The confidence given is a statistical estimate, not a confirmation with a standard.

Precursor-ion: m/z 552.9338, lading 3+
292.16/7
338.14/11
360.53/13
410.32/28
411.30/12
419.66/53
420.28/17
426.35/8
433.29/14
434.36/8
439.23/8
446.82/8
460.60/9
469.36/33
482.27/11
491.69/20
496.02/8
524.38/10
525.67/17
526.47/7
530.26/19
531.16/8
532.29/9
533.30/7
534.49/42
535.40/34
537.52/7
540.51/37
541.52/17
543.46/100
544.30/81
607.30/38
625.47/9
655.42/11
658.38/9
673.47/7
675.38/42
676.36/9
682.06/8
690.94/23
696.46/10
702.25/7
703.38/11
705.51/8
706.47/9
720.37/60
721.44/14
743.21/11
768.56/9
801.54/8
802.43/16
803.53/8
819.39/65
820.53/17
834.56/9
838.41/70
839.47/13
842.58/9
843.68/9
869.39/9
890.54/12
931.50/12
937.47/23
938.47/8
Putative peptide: IYSNEIVYQNNDGK (highly likely)
Modified residues: none
Formula: C72H109N19O26
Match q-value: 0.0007
Species: Butyrivibrio fibrisolvens
Fragment annotation:
| m/z | ion |
|---|---|
| 838.41 | y7 |
| 819.39 | b7 |
| 720.37 | b6 |
| 419.66 | y7++ |
| 675.38 | y6 |
| 607.30 | b5 |
| 469.36 | y8++ |
| 410.32 | b7++ |
| 937.47 | y8 |
| 690.94 | y12++ |
| 491.69 | b8++ |
| 530.26 | y5-NH3 |
| 820.53 | b7 iso1 |
| 433.29 | y4 |
| 721.44 | b6 iso1 |
| 839.47 | y7 iso1 |
| 703.38 | b6-NH3 |
| 676.36 | y6 iso1 |
| 531.16 | y5-NH3 iso1 |
| 938.47 | y8 iso1 |

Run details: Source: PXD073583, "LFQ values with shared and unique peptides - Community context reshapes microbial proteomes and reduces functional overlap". Experimental condition: medium: YCFA medium. Protein cleavage by trypsin. The data were collected using CID fragmentation. Expect fragment mass errors of up to 0.5 m/z.